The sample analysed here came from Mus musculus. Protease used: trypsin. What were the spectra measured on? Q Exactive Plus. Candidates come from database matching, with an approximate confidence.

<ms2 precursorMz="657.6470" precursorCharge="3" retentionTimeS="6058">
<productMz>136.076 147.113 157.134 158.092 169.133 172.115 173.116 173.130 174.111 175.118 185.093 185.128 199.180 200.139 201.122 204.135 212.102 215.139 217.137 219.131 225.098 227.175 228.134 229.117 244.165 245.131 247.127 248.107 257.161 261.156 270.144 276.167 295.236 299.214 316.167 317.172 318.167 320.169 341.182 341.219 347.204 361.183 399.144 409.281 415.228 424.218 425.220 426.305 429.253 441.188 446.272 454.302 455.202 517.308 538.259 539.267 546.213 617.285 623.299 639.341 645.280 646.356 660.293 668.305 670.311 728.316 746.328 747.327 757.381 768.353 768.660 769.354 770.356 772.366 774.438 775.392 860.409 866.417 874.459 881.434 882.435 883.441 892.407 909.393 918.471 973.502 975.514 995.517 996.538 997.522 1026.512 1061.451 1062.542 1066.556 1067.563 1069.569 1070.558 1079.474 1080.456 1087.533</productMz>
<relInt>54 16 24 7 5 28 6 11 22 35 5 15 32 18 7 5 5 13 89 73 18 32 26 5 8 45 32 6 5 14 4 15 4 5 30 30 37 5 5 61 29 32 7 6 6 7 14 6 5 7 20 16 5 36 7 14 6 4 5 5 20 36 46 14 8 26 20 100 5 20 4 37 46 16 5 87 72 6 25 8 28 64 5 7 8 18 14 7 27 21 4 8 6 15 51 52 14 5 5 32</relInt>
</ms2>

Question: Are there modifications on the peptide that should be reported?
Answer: Yes, record propionamide on C3.

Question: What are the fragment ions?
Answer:
y1 175.118
y2 276.167
y3 347.204
y4 446.272
y5 517.308
y6 646.356
y7 775.392
y8 874.459
y9 975.514
y10 1062.542
b2 225.098
b3 399.144
b4 546.213
b5 645.280
b6 746.328
b7 909.393
b7²⁺ 455.202
y1-NH3 158.092
y7-H2O 757.381
b6-H2O 728.316
a5 617.285
Y immonium 136.076

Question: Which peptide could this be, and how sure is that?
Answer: SHC[Propionamide]FVTYSTVEEAVATR
ID confidence: 90%
Also possible: none found

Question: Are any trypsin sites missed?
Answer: The peptide contains none.

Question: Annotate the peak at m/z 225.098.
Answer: m/z 225.098: b2, the first 2 residues (SH), charge 1+.